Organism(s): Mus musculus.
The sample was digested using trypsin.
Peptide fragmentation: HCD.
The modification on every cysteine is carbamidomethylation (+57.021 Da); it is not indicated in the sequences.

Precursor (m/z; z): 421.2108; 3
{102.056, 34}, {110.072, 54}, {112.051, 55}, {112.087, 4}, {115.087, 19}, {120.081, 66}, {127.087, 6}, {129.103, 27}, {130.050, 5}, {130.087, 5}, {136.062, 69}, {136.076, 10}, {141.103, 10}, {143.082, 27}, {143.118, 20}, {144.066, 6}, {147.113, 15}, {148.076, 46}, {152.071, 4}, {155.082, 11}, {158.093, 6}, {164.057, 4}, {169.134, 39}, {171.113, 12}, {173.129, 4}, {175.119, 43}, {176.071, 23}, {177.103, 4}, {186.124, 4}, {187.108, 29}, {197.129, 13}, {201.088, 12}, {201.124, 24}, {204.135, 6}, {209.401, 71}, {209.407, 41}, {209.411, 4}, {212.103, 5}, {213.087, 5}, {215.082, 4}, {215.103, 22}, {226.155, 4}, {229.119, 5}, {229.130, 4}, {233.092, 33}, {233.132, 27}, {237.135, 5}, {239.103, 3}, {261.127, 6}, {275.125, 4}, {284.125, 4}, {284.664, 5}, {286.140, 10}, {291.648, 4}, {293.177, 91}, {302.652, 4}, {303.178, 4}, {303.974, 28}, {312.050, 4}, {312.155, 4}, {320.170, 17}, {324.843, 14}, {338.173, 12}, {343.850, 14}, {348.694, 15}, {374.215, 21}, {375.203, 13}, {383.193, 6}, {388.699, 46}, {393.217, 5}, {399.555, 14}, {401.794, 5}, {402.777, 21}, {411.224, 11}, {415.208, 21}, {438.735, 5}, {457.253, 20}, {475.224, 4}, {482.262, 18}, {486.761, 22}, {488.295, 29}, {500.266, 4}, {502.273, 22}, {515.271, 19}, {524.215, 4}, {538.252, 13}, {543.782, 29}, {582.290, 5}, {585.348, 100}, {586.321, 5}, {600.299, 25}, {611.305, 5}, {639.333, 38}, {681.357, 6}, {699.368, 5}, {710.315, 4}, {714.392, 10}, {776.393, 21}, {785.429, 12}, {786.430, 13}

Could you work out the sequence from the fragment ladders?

The precursor's neutral mass is 1260.611 Da, given m/z 421.2108 and charge 3+.

The y series is read from the C-terminus and starts from water plus a proton (19.018):
y1 175.119: +156.101 = R
y2 303.178: +128.059 = Q
y3 374.215: +71.037 = A
y4 502.273: +128.058 = Q
y5 639.333: +137.060 = H
y6 776.393: +137.060 = H
Whole peptide (MH+) minus the last y ion: 485.22 = a stretch that the mass alone does not identify

b-ion ladder, read starting at the N-terminus, from a single proton (1.007):
b1 176.071: +175.064 = F with the terminal +27.99
b2 233.092: +57.021 = G

Joining the ladders at b 233.092 and y 776.393: 253.14 = possibly P + R

Putting the steps together: (fo)-FG[gap 253.14]HHQAQR. This is not a full sequence.

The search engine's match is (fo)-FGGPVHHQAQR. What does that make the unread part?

253.14 Da is GPV, whose residues add up to 253.143.
Whole peptide: calculated 1260.611 Da, measured 1260.611.

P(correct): 85%
Fragment assignments: immonium H (110.072); immonium R-NH3 (112.087); immonium F (120.081); a1 (148.076); y1-NH3 (158.093); y1 (175.119); b1 (176.071); internal GGP (212.103); b2-H2O (215.082); b2 (233.092); y2 (303.178); y5²⁺ (320.170); y8³⁺ (324.843); y9³⁺ (343.850); y3 (374.215); y6²⁺ (388.699); prec-H2O³⁺ (415.208); y8²⁺ (486.761); y4 (502.273); y9²⁺ (515.271); y10²⁺ (543.782); y5 (639.333); y6 (776.393)